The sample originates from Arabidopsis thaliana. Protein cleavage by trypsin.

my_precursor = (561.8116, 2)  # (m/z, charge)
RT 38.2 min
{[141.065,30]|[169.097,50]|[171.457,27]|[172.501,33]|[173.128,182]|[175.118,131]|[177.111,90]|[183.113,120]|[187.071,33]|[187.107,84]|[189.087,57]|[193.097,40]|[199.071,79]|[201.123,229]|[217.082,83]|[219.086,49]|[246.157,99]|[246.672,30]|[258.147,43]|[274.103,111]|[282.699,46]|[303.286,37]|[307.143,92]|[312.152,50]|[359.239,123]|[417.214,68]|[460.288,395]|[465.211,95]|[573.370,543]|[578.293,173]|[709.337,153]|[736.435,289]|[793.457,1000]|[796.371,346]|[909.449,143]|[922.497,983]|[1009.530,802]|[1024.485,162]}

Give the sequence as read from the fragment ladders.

The 2+ precursor ion, m/z 561.8116, has neutral mass 1121.609 Da.

For the y series, read from the C-terminus and start from water plus a proton (19.018):
y1 175.118: +156.100 = R
y2 246.157: +71.039 = A
y3 359.239: +113.082 = L/I
y4 460.288: +101.049 = T
y5 573.370: +113.082 = L/I
y6 736.435: +163.065 = Y
y7 793.457: +57.022 = G
y8 922.497: +129.040 = E
y9 1009.530: +87.033 = S
Delta mass, final y ion to intact peptide (MH+): 113.09 = L/I

We match the spectrum to LSEGYLTLAR, calculated mass 1121.608 Da. The mass differences alone cannot distinguish L from I.

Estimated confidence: high
Matched peaks: 173.128 (a2), 175.118 (y1), 183.113 (b2-H2O), 187.071 (internal-EG), 189.087 (internal-SE-CO), 199.071 (internal-SE-H2O), 201.123 (b2), 217.082 (internal-SE), 246.157 (y2), 274.103 (internal-SEG), 312.152 (b3-H2O), 359.239 (y3), 460.288 (y4), 573.370 (y5), 736.435 (y6), 793.457 (y7), 922.497 (y8), 1009.530 (y9)